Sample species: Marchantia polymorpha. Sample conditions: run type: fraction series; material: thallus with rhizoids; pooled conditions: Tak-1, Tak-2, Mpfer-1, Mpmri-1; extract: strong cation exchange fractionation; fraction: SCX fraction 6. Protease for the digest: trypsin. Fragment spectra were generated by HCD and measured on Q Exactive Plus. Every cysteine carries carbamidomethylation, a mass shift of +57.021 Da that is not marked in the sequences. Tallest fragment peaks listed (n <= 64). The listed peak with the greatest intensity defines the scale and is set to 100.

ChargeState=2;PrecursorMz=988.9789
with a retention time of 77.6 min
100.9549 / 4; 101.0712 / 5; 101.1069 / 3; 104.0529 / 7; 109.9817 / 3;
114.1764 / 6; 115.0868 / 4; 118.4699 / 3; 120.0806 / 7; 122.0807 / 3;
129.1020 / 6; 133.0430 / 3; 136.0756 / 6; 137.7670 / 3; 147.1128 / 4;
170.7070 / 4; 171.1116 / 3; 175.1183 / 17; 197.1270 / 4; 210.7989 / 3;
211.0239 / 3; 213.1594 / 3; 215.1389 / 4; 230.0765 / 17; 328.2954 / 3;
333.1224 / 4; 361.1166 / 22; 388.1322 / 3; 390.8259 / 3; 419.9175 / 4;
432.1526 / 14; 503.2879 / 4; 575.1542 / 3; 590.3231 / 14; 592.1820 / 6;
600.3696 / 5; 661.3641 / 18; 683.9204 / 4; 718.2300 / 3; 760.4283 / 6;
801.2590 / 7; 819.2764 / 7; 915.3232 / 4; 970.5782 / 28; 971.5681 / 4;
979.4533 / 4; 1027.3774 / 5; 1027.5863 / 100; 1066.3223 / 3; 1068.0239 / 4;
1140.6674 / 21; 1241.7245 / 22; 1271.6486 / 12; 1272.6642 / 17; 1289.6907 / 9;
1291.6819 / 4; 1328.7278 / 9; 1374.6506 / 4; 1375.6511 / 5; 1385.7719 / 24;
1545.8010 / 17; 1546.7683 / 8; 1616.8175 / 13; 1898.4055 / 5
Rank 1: NDMACGSTIGPIVASGTGIR (99%)
PTMs: only the fixed ones
Elemental formula: C80H137N25O29S2
Error: -1.2 ppm
Matched intensity: 60%
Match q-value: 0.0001
Taxon: Marchantia polymorpha
Observed mass: 1975.943 Da
Order not fixed by the main ion series: N1-D2, G6-S7, G10-I12, G16-I19
Annotation: y1 (175.1183); y5 (503.2879); y6 (590.3231); y7 (661.3641); y8 (760.4283); y11 (1027.5863); y12 (1140.6674); y13 (1241.7245); y15 (1385.7719); y16 (1545.8010); b2 (230.0765); b3 (361.1166); b4 (432.1526); b5 (592.1820); b5-17 (575.1542); b7-18 (718.2300); b8-18 (819.2764); a3 (333.1224); int. IG (171.1116); int. TI-18 (197.1270); int. IV (213.1594); int. TI (215.1389); imm M (104.0529); imm C(cam) (133.0430)